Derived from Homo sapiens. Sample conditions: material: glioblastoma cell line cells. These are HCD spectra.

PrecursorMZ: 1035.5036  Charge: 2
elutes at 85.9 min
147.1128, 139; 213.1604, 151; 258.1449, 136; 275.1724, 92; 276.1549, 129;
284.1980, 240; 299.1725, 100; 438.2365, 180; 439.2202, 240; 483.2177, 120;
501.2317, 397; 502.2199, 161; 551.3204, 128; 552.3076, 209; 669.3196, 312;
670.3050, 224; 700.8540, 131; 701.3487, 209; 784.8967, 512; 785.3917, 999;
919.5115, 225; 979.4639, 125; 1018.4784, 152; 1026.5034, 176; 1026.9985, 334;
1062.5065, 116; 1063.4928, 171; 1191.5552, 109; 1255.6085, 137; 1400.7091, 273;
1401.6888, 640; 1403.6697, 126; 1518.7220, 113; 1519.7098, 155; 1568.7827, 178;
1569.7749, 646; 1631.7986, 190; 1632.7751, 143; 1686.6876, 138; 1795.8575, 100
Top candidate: LGQSDPAPLQHQ[Deamidated]MDIYQK
Match confidence: 45%
Runners-up: LGQSDPAPLQ[Deamidated]HQMDIYQK [40%]; LGQSDPAPLQHQMDIYQ[Deamidated]K [15%]
Protein match: Transketolase (TKT, P29401) | Location: 187-204 | Observed mass: 2068.993 Da
Fragment assignments (best match): 147.1128 y1 +K; 275.1724 y2 +Q; 438.2365 y3 +Y; 551.3204 y4 +I; 1063.4928 y8; 1191.5552 y9 +Q; 1401.6888 y11 +PL; 701.3487 y11^2; 1569.7749 y13 +PA; 785.3917 y13^2; 299.1725 b3 +LGQ; 501.2317 b5 +SD; 669.3196 b7 +PA; 1632.7751 b15; 258.1449 y2-NH3; 483.2177 b5-H2O; 1255.6085 b12-H2O; 1026.5034 prec-H2O^2; 1026.9985 prec-NH3^2